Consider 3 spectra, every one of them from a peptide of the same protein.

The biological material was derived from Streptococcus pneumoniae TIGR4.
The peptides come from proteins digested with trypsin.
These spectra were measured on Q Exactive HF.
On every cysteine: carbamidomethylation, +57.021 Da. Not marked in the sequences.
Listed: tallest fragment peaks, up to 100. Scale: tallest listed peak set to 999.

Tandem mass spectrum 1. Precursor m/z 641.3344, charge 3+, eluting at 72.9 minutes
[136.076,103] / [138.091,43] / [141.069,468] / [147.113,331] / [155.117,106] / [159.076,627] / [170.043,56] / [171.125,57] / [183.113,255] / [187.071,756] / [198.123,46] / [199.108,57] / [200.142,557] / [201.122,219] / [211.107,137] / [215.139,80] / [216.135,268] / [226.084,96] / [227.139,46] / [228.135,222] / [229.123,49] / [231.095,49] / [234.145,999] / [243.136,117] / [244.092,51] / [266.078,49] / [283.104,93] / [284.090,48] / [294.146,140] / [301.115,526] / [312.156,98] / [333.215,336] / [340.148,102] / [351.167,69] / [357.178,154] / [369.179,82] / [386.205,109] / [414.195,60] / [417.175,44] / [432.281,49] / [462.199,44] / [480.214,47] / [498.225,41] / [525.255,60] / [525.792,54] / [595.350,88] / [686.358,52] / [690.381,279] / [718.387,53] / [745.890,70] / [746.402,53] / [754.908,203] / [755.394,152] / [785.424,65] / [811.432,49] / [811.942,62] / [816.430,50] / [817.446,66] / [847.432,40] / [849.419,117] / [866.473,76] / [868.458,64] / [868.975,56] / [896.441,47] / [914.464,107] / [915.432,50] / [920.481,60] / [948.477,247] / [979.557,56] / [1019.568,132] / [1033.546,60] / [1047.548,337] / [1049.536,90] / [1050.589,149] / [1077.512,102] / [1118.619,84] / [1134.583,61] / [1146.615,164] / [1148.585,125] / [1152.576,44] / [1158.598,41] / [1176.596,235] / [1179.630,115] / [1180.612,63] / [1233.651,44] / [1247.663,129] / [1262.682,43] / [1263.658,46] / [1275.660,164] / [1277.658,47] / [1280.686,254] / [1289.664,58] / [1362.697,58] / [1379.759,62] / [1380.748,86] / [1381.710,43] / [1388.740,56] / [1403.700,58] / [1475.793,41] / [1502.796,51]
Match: GENLEVTEAIRDYVVSK
Certainty: 0.99
Peak labels: y1 147.113, y2 234.145, y3 333.215, y4 432.281, y5 595.350, y7 866.473, y8 979.557, y9 1050.589, y9^2+ 525.792, y10 1179.630, y11 1280.686, y12 1379.759, y12^2+ 690.381, y13^2+ 754.908, y14^2+ 811.432, y15^2+ 868.458, b2 187.071, b3 301.115, b4 414.195, y2-H2O 216.135, y11-H2O 1262.682, y11-NH3 1263.658, y13-H2O^2+ 745.890, y13-NH3^2+ 746.402, b3-H2O 283.104, b3-NH3 284.090, a2 159.076, a4 386.205, int. VT-H2O 183.113, int. VT 201.122, int. LE-CO 215.139, int. EN-H2O 226.084, int. NL 228.135, int. TE 231.095, int. LE 243.136, int. EN 244.092, int. ENL 357.178, imm(Y) 136.076

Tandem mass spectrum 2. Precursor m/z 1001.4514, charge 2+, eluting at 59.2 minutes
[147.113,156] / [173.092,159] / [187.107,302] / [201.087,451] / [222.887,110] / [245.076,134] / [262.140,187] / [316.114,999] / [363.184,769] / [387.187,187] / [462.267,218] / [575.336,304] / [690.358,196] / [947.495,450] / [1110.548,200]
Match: AEDVSQDM[+15.9949]YGSIDLVTDK
Certainty: 0.99
Peak labels: y1 147.113, y2 262.140, y3 363.184, y5 575.336, y6 690.358, y9 947.495, y10 1110.548, b2 201.087, b3 316.114, a2 173.092, int. VS 187.107, int. ED 245.076

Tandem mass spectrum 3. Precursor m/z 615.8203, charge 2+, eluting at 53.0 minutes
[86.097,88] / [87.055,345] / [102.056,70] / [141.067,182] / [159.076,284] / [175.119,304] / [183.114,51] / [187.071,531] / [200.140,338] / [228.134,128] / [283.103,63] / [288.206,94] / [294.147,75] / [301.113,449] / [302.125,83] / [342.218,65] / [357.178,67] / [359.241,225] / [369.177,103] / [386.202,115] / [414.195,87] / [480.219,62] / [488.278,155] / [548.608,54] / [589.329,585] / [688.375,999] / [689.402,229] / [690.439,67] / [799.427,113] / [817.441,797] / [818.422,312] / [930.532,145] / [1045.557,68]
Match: GENLEVTEAIR
Certainty: 0.99
Peak labels: y1 175.119, y2 288.206, y3 359.241, y4 488.278, y5 589.329, y7 817.441, y8 930.532, b2 187.071, b3 301.113, b4 414.195, y3-NH3 342.218, y7-H2O 799.427, b3-H2O 283.103, a2 159.076, a4 386.202, int. NL-CO 200.140, int. NL 228.134, int. ENL 357.178, imm(L/I) 86.097, imm(N) 87.055, imm(E) 102.056

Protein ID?
Ribosome hibernation promoting factor (yfiA, A0A0H2US65).

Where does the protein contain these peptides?
GENLEVTEAIR (8-18), GENLEVTEAIRDYVVSK (8-24), AEDVSQDMYGSIDLVTDK (67-84).

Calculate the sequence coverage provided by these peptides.
Residues covered: 35; residues in the protein: 182; coverage: 19%.